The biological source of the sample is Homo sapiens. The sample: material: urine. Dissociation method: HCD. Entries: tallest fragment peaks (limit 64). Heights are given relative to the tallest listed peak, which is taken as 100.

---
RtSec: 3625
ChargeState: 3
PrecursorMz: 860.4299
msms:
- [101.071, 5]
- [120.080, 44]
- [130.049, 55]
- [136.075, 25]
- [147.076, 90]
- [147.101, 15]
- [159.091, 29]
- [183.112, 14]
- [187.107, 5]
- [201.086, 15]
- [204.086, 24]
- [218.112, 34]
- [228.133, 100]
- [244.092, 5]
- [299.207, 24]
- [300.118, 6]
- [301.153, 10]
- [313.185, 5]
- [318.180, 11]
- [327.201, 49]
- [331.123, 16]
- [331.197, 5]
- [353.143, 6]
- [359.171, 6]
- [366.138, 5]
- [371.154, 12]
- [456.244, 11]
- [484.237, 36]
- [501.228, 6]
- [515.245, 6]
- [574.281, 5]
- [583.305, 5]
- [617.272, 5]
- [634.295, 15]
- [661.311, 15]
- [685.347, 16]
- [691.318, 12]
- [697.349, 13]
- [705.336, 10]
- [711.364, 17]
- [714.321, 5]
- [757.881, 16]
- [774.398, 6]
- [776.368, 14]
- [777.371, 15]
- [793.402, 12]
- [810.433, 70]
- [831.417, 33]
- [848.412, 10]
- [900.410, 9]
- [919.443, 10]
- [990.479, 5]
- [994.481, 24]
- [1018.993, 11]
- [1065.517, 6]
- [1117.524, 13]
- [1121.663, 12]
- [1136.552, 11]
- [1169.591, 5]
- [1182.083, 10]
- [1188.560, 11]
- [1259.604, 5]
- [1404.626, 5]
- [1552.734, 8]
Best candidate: GAVVPDSALPFNFQAAYGLSDQLAQ 0.99
PTMs: none
Chemical formula: C117H175N29O37
Calculated monoisotopic mass: 2578.2704 Da
Backbone bonds with an ion: 14 of 24
Protein's organism: Homo sapiens
Measured neutral mass: 2578.268 Da
Residues whose order the peaks leave open: G1-V3, P5-A8, P10-Q14, D21-Q22
Peak identities:
y1 +Q	147.076
y2 +A	218.112
y3 +L	331.197
y5 +DQ	574.281
y6 +S	661.311
y7 +L	774.398
y8 +G	831.417
y9 +Y	994.481
y10 +A	1065.517
y11 +A	1136.552
b3 +GAV	228.133
b4 +V	327.201
b8	697.349
b9 +L	810.433
y1-NH3	130.049
y2-NH3	201.086
y3-H2O	313.185
a2	101.071
a4	299.207
int(DQ)	244.092
int(PDS)	300.118
int(SDQ)	331.123
int(PFN)	359.171
int(PDSA)	371.154
int(PDSAL)	484.237
int(PFNFQ)	634.295
int(PFNFQA)	705.336
imm. F	120.080
imm. Y	136.075